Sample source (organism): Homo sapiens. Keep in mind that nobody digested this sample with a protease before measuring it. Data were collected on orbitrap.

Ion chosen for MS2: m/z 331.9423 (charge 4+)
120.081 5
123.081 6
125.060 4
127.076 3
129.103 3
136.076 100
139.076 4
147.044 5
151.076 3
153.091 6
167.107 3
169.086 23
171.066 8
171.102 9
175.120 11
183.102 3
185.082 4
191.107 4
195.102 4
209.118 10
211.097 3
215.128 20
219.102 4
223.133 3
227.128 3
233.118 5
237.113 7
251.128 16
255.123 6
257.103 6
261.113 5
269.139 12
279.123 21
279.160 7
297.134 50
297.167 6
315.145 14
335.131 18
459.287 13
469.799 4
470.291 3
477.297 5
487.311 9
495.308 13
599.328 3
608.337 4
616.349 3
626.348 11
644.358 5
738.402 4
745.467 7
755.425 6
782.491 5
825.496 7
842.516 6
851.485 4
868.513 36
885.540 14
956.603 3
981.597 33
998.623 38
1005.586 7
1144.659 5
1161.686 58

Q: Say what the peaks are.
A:
- 175.12: y1
- 487.31: y4
- 616.35: y5
- 885.54: y7
- 998.62: y8
- 1161.69: y9
- 599.33: y5-NH3
- 755.43: y6-NH3
- 868.51: y7-NH3
- 981.60: y8-NH3
- 1144.66: y9-NH3
- 136.08: Y immonium

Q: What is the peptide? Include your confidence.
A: {"YYLLREGVRR": "99%"}

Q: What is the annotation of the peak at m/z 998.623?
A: It is y8 at m/z 998.623: the last 8 residues (LLREGVRR), charge 1+.

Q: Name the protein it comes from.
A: Testis-specific Y-encoded-like protein 1 (TSPYL1, Q9H0U9), residues 407 to 416.